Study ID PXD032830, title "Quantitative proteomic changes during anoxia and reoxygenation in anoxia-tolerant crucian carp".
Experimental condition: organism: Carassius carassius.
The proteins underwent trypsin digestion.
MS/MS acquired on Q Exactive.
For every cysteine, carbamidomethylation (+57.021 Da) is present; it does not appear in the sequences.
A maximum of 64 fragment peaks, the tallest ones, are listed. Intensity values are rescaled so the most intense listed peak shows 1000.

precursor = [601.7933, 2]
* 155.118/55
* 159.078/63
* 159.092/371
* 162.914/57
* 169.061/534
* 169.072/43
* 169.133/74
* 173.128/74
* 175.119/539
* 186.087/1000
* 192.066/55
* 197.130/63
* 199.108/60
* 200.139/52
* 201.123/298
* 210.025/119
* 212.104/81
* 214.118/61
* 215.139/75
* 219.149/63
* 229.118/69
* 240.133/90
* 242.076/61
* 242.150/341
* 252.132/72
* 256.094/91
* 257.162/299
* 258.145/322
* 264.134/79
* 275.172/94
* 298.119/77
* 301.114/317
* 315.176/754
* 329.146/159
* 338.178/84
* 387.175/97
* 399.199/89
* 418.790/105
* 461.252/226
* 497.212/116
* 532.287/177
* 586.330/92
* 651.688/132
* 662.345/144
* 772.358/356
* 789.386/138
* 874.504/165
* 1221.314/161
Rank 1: NADIQEAWQK (confidence 0.99)
Mods: none
Formula: C52H79N15O18
Monoisotopic mass: 1201.5728 Da
Mass error: -0.6 ppm
Intensity explained: 54%
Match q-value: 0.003
Cleavage: one end was not made by the enzyme
Residues the ladder does not order: N1-A2, Q5-E6, Q9-K10
Assignments: [(275.172, "y2+"), (461.252, "y3+"), (532.287, "y4+"), (789.386, "y6+"), (186.087, "b2+"), (301.114, "b3+"), (257.162, "y2-H2O+"), (258.145, "y2-NH3+"), (772.358, "y6-NH3+"), (169.061, "b2-NH3+"), (201.123, "internal DI-CO"), (229.118, "internal DI"), (242.150, "internal IQ"), (329.146, "internal QEA"), (159.092, "imm. W")]